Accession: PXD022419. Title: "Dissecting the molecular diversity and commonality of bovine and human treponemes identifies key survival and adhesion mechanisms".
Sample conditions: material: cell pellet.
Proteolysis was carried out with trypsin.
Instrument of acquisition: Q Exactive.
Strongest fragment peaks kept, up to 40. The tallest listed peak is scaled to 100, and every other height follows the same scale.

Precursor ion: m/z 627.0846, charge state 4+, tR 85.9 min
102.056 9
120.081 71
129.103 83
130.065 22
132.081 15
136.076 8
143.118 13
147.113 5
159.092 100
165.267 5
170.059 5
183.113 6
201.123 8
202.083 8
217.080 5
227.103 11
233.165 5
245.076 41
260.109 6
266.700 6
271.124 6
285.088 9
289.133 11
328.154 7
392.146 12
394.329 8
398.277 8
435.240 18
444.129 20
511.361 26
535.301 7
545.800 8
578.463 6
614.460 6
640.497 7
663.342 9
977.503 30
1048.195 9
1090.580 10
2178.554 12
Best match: LGLKVPETWDEFISNLEVC(+57.02)KK
Assignment confidence: strong
Error: +4.3 ppm
Share of listed intensity explained: 75%
Bonds covered: 6 of 20
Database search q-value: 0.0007
From protein: Uncharacterized protein (HMPREF9195_01512, A0AA87NTU1)
Precursor neutral mass: 2504.309 Da
Residues whose order the peaks leave open: L1-V5, P6-F12, S14-L16, E17-V18, C19-K20
Fragment ions: {"imm. W": 159.092, "y(1)-18": 129.103, "imm. F": 120.081, "int(DE)": 245.076, "y(8)": 977.503, "b(5)": 511.361, "y(3)": 435.240, "a(2)": 143.118, "int(DEF)": 392.146, "int(PE)": 227.103, "int(C(+57.02)K)": 289.133, "y(9)": 1090.580, "imm. E": 102.056, "y(5)": 663.342, "int(IS)": 201.123, "int(GLKV)": 398.277, "int(SN)": 202.083, "y(9)^2": 545.800, "int(IS-18)": 183.113, "int(DE-28)": 217.080, "y(1)": 147.113}